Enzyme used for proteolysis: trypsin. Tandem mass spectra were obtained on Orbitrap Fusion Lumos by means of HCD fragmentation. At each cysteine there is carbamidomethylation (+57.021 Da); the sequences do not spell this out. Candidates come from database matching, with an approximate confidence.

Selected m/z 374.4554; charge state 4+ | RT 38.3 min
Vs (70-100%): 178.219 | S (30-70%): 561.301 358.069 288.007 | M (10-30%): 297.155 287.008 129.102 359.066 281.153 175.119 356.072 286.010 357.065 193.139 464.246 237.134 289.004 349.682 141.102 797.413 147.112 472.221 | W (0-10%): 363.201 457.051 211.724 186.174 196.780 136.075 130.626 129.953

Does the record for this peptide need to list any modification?
Modified: yes (a diglycine remnant of ubiquitin on K6).

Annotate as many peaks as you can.
175.119: y1 +R | 363.201: y3 +ST | 464.246: y4 +T | 561.301: y5 +P | 281.153: y5++ | 349.682: y6++ +H

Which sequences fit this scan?
EGGVLK[GG]VHPTSTR [high]

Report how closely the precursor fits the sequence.
We calculate m/z 374.4560, so the error is -1.7 ppm.

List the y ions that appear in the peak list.
y1, y3, y4, y5 and y6.

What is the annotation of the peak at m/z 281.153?
You are looking at y5++ at m/z 281.153, which corresponds to the last 5 residues (PTSTR), charge 2+.

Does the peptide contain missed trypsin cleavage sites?
None were missed.